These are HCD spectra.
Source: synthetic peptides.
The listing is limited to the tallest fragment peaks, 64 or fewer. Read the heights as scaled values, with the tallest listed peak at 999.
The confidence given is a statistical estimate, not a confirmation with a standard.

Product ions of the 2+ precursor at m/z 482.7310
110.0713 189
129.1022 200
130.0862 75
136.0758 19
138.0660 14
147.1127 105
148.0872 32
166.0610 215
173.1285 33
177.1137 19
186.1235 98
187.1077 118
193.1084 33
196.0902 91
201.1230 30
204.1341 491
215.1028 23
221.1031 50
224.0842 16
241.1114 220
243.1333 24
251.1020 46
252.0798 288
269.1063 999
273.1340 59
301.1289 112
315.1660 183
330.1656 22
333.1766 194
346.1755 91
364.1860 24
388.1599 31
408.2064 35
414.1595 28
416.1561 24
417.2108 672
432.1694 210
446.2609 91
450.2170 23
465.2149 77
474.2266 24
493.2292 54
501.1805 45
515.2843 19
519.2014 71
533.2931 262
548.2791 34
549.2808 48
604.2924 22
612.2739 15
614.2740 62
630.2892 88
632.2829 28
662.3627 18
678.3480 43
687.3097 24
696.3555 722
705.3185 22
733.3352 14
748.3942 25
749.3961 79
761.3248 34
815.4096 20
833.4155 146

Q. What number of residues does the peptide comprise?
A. The peptide has 8 residues.

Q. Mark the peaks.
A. 147.1127 [y1 +K] | 204.1341 [y2 +G] | 333.1766 [y3 +E] | 446.2609 [y4 +I] | 533.2931 [y5 +S] | 696.3555 [y6 +Y] | 833.4155 [y7 +H] | 417.2108 [y7++] | 269.1063 [b2 +MH] | 432.1694 [b3 +Y] | 519.2014 [b4 +S] | 632.2829 [b5 +I] | 761.3248 [b6 +E] | 129.1022 [y1-H2O] | 130.0862 [y1-NH3] | 186.1235 [y2-H2O] | 187.1077 [y2-NH3] | 315.1660 [y3-H2O] | 515.2843 [y5-H2O] | 678.3480 [y6-H2O] | 815.4096 [y7-H2O] | 408.2064 [y7-H2O++] | 414.1595 [b3-H2O] | 251.1020 [b4-H2O++] | 614.2740 [b5-H2O] | 241.1114 [a2] | 604.2924 [a5] | 733.3352 [a6] | 173.1285 [int. SI-CO] | 201.1230 [int. SI] | 243.1333 [int. IE] | 273.1340 [int. HY-CO] | 301.1289 [int. HY] | 330.1656 [int. SIE] | 346.1755 [int. YSI-H2O] | 364.1860 [int. YSI] | 388.1599 [int. HYS] | 493.2292 [int. YSIE] | 110.0713 [imm H] | 136.0758 [imm Y]

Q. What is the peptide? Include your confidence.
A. MHYSIEGK [99%]

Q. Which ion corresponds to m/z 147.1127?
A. Ion: y1. m/z: 147.1127. Corresponds to the last residue (K), charge 1+.

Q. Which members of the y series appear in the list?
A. y1, y2, y3, y4, y5, y6 and y7.

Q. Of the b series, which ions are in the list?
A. b2, b3, b4, b5 and b6.